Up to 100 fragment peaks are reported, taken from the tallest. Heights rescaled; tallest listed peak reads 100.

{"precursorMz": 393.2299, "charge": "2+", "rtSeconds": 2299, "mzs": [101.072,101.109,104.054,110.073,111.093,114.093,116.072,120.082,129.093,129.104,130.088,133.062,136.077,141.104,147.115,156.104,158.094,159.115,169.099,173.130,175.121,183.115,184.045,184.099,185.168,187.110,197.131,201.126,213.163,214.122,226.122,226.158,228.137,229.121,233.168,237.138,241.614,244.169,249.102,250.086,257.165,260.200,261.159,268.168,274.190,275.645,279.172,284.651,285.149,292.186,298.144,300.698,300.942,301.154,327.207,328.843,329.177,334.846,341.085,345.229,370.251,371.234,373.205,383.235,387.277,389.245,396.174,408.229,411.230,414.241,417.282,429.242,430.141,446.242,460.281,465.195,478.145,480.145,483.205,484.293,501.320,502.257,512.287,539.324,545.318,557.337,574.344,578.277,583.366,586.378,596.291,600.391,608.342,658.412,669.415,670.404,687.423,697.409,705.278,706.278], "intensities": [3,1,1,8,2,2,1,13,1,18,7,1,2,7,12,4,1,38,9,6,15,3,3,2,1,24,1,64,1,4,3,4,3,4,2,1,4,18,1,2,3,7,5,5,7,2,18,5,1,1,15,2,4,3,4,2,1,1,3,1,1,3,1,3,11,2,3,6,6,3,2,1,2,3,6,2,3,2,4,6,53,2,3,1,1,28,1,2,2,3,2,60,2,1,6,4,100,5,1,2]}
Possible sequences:
  DIPAELK [0.98]
Formula: C35H60N8O12
Monoisotopic mass: 784.4331 Da
Precursor mass error: +15.5 ppm
Explained intensity: 26%
Bonds covered: 5 of 6
Neutral mass: 784.445 Da
Residues the ladder does not order: D1-I2
Interpreted peaks:
immonium K: 101.11
y1-18: 129.10
y1-17: 130.09
y1: 147.12
a2: 201.13
b2: 229.12
y2: 260.20
y5^2: 279.17
PAE internal: 298.14
y3-18: 371.23
y3: 389.25
IPAE internal: 411.23
y4: 460.28
y5-18: 539.32
y5: 557.34
Likely co-fragmented peptide: VSVNLVR [z=2] - y1 175.12, b2 187.11, y2 274.19, y3 387.28, y4 501.32, y5 600.39, y6 687.42

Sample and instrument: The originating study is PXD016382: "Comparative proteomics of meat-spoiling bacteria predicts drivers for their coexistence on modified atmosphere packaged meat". The sample: material: bacterial cells; medium: meat simulation medium; time: exponential growth phase. The sample was digested using trypsin. The measurements used Q Exactive HF-X as the mass spectrometer and HCD for fragmentation.